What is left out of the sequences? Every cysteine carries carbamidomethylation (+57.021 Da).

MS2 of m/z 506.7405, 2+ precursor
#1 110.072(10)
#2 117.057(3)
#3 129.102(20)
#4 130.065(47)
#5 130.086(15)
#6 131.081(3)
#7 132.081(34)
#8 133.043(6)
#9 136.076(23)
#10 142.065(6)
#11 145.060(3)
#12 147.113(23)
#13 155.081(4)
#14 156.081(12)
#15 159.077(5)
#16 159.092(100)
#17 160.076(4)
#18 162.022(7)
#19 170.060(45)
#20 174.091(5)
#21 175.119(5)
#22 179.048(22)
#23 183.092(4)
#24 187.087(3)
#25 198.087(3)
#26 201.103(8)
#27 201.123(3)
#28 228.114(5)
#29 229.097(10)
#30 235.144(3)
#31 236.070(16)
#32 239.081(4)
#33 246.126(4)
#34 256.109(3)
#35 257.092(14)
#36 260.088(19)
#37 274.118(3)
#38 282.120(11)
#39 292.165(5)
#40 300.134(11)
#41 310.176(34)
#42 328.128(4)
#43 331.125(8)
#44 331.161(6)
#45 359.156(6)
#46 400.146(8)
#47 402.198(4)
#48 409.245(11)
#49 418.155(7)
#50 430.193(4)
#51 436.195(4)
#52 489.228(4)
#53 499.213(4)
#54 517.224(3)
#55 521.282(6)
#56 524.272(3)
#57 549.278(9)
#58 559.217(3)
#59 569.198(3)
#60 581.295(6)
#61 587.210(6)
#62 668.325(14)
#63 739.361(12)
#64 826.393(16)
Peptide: WSASGDVYK
Confidence: 0.99
PTMs: none
Monoisotopic mass: 1011.4662 Da
Mass error: +0.3 ppm
Matched intensity: 46%
Source protein: Photosystem II 10 kDa polypeptide, chloroplastic (PSBR, P27202)
Residues: 100-108
Neutral mass: 1011.466 Da
Termini: one end was not made by the enzyme
Marked peaks:
| m/z | ion |
|---|---|
| 147.113 | y1 |
| 310.176 | y2 |
| 409.245 | y3 |
| 524.272 | y4 |
| 581.295 | y5 |
| 668.325 | y6 |
| 739.361 | y7 |
| 826.393 | y8 |
| 274.118 | b2 |
| 129.102 | y1-H2O |
| 130.086 | y1-NH3 |
| 292.165 | y2-H2O |
| 256.109 | b2-H2O |
| 246.126 | a2 |
| 260.088 | internal-SGD |
| 331.125 | internal-ASGD |
| 359.156 | internal-SGDV |
| 136.076 | Y immonium |
| 159.092 | W immonium |

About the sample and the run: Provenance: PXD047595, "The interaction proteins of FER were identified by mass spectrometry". Material from Arabidopsis thaliana was analysed. The proteins had been digested by trypsin. Setup: Q Exactive Plus, HCD.